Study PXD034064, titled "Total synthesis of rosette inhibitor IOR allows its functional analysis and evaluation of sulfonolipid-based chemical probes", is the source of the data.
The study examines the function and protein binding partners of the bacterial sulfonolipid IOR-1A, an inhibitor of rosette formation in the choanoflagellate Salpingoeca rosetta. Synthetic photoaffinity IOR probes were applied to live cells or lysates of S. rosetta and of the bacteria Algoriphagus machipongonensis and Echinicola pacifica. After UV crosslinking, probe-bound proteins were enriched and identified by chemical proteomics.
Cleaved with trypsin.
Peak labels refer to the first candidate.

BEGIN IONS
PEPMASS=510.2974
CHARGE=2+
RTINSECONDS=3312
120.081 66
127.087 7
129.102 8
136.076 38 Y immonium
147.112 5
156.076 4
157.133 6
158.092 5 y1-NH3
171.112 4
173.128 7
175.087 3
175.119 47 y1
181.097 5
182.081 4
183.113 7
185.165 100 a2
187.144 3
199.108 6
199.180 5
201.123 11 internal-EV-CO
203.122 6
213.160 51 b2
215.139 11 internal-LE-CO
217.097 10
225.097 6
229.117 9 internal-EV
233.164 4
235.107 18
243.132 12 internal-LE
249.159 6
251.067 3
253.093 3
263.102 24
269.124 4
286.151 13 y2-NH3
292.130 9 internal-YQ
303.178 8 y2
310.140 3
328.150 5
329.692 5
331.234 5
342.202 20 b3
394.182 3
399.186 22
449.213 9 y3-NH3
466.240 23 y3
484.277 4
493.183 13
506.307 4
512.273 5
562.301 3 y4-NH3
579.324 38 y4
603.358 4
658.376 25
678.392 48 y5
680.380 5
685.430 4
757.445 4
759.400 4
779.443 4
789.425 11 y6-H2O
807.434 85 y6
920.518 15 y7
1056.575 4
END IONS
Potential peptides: {"VLEVLYQR": "99%"}
Modified residues: none; Molecular formula: C47H78N12O13; Theoretical neutral mass: 1018.5811 Da; Error: -0.9 ppm; Intensity explained: 62%; Bond coverage: 7 of 7; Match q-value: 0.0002; Organism: Salpingoeca rosetta; Order not shown by the fragments: none